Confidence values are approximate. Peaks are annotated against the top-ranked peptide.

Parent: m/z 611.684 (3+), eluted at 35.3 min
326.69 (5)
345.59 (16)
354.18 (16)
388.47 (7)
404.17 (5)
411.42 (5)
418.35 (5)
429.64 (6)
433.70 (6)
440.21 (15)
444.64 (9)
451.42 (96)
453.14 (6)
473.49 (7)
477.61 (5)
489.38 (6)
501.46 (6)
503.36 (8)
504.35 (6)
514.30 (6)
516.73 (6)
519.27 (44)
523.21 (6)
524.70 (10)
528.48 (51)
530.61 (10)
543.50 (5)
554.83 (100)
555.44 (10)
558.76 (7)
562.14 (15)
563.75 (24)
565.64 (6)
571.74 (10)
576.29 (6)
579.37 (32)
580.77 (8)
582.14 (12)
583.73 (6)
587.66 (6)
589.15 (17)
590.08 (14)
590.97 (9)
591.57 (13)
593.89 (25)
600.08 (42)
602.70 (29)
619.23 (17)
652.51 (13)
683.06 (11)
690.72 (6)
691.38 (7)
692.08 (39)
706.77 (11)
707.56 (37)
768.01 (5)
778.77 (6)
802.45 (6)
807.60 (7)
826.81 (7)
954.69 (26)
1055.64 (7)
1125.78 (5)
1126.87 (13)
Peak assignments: 451.42 [y1]; 579.37 [y2]; 707.56 [y3]; 440.21 [y5^2]; 591.57 [y8^2]; 418.35 [b1]; 489.38 [b2]; 652.51 [b3]; 954.69 [b6]; 1055.64 [b7]; 528.48 [b7^2]; 563.75 [b8^2]; 692.08 [b10^2]; 519.27 [b7-H2O^2]; 554.83 [b8-H2O^2]; 683.06 [b10-H2O^2]
ID: [+304.2071]-LAYSSQTAQQK[+304.2071] (near certain, 99%)
Calculated monoisotopic mass: 1832.0289 Da; Explained intensity: 53%; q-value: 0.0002; From protein: Kinesin-like protein KIF13A (KIF13A, Q9H1H9); Species: Homo sapiens

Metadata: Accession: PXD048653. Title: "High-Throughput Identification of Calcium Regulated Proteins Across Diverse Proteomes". The sample originates from Homo sapiens. Recorded for this sample: strain: HEK293T; material: cell lysate, soluble fraction after heating; treatment: thermal gradient 42-62 °C (PISA). Enzyme used for proteolysis: trypsin. Note that the data were acquired on Orbitrap Eclipse with CID fragmentation. Fragment m/z values are accurate only to about 0.5.